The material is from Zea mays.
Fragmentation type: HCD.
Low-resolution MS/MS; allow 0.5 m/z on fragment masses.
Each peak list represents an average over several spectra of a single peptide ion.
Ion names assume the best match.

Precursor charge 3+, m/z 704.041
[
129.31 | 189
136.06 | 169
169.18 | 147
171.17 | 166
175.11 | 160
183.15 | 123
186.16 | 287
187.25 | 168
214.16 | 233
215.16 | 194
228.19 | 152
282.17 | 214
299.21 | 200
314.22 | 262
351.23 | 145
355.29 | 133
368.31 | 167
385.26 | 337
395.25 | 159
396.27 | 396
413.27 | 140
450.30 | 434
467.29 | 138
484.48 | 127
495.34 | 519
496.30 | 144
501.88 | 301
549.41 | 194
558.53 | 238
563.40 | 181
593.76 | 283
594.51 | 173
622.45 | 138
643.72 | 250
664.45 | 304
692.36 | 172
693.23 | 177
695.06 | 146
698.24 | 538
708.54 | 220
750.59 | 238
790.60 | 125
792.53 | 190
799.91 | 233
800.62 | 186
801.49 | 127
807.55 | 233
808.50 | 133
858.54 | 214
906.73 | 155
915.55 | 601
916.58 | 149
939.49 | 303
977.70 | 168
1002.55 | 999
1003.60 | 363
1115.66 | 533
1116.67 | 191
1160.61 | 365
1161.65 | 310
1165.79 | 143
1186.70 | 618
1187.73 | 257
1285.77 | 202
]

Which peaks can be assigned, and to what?
169.18 -> b2-NH3; 175.11 -> y1; 186.16 -> b2; 282.17 -> b3-NH3 or y5²⁺; 299.21 -> b3; 385.26 -> a4; 395.25 -> b4-H2O; 396.27 -> b4-NH3 or y12³⁺; 413.27 -> b4; 450.30 -> y4; 495.34 -> b5-NH3; 496.30 -> b5-NH3+i; 501.88 -> y10²⁺; 549.41 -> y11-H2O²⁺; 558.53 -> y11²⁺; 563.40 -> y5; 593.76 -> y12²⁺; 643.72 -> y13²⁺; 664.45 -> y6; 693.23 -> y14²⁺; 698.24 -> parent-H2O³⁺; 708.54 -> b7-H2O; 750.59 -> y15²⁺; 799.91 -> y16²⁺; 801.49 -> y7; 807.55 -> b8-H2O; 858.54 -> y8; 906.73 -> y18²⁺; 915.55 -> y9; 916.58 -> y9+i; 1002.55 -> y10; 1003.60 -> y10+i; 1115.66 -> y11; 1116.67 -> y11+i; 1186.70 -> y12; 1187.73 -> y12+i; 1285.77 -> y13

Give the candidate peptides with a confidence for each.
QGLNVVDVVALSGGHTIGMSR - 99%

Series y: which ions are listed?
y1, y4, y5, y6, y7, y8, y9, y10, y11, y12, y13, y14, y15, y16 and y18.

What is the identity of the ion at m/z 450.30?
m/z 450.30 is assigned as y4, that is, the last 4 residues (GMSR), charge 1+.